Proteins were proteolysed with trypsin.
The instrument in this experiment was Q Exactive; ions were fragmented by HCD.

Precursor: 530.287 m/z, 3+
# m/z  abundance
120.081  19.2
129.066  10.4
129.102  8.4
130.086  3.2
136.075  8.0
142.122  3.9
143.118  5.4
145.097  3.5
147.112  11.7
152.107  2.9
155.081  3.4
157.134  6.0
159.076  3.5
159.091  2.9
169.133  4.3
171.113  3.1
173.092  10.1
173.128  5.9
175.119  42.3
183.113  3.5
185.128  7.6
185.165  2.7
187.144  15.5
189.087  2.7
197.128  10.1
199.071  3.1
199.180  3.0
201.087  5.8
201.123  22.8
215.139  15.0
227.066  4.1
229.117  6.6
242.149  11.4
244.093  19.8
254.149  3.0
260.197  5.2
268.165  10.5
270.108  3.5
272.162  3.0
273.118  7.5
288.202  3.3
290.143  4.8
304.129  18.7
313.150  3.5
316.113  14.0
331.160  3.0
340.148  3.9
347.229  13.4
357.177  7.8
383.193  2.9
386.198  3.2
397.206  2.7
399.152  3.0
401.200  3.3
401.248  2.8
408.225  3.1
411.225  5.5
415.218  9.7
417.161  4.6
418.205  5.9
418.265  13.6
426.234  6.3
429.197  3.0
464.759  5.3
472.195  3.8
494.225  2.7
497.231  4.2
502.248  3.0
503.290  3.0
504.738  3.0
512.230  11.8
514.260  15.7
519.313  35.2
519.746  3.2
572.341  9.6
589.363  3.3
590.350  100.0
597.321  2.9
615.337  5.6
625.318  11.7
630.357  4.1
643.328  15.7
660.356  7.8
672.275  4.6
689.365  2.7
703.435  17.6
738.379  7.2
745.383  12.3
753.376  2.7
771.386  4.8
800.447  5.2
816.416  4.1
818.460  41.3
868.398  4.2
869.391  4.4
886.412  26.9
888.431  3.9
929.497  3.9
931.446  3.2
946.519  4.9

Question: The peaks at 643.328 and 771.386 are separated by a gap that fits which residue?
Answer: The gap equals 128.058 and corresponds to glutamine (Q), which has a residue mass of 128.059.

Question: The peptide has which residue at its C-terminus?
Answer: Lysine, symbol K.

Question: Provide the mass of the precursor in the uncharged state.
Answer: Computed: 1587.839 Da. Method: (m/z − 1.00728) × 3.

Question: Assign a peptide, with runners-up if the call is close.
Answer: LTAEDLQDIATASLK [confident, 99%]

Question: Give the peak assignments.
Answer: y1 147.112, y2 260.197, y3 347.229, y4 418.265, y5 519.313, y6 590.350, y7 703.435, y8 818.460, y9 946.519, y14 2+ 738.379, b2 215.139, b4 415.218, b6 643.328, b7 771.386, b8 886.412, y1-H2O 129.102, y1-NH3 130.086, y4-NH3 2+ 201.123, y6-H2O 572.341, y8-H2O 800.447, y9-NH3 929.497, y9-H2O 2+ 464.759, b2-H2O 197.128, b3-H2O 268.165, b4-H2O 397.206, b5-H2O 512.230, b6-H2O 625.318, b7-H2O 753.376, b8-H2O 868.398, b8-NH3 869.391, a2 187.144, a6 615.337, internal TA-CO 145.097, internal TA-H2O 155.081, internal IA-CO 157.134, internal AS 159.076, internal TA 173.092, internal IA 185.128, internal AE 201.087, internal DL 229.117, internal LQ 242.149, internal QD 244.093, internal ASL-H2O 254.149, internal ASL 272.162, internal AED 316.113, internal ATAS 331.160, internal DLQ 357.177, internal DIAT 401.200, internal TAED 417.161, internal AEDL 429.197